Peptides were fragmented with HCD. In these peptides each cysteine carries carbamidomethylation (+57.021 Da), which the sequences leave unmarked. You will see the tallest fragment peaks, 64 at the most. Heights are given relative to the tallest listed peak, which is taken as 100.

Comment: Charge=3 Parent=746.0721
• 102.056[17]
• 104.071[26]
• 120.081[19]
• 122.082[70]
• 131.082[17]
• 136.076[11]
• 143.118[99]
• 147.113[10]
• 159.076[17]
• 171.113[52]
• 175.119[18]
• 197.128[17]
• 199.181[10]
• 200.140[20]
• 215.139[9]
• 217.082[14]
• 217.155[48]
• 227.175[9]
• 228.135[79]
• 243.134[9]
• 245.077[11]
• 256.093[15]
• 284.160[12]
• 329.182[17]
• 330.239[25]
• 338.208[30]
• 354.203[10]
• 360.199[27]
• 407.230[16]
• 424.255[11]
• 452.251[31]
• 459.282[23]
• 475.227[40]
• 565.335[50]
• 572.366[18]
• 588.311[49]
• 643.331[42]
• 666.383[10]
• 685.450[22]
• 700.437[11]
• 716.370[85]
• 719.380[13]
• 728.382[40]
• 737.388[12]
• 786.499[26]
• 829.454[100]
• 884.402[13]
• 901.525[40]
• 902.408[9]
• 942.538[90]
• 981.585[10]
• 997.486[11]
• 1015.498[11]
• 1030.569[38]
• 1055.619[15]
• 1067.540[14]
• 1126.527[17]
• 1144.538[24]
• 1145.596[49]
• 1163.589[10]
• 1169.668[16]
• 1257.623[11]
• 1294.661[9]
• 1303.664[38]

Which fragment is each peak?
y1 (175.119), y3 (360.199), y4 (475.227), y5 (588.311), y6 (716.370), y7 (829.454), y8 (942.538), y9 (1055.619), y10 (1169.668), b3 (338.208), b4 (452.251), b5 (565.335), b6 (666.383), b10 (1067.540), b12 (1294.661), a2 (197.128), a4 (424.255), int(NLT) (329.182)

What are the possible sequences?
[-17.0265]-QILNLTTDNANILLQIDNAR
Chance of being right: 99%

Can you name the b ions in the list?
b3, b4, b5, b6, b10 and b12.

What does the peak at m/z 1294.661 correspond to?
That's b12 at m/z 1294.661, in other words the first 12 residues (QILNLTTDNANI), charge 1+.

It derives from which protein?
Keratin, type I cytoskeletal 10 (KRT10, P13645), residues 209 to 228.

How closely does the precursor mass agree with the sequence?
From the calculated m/z, 746.0692, an error of +3.8 ppm follows.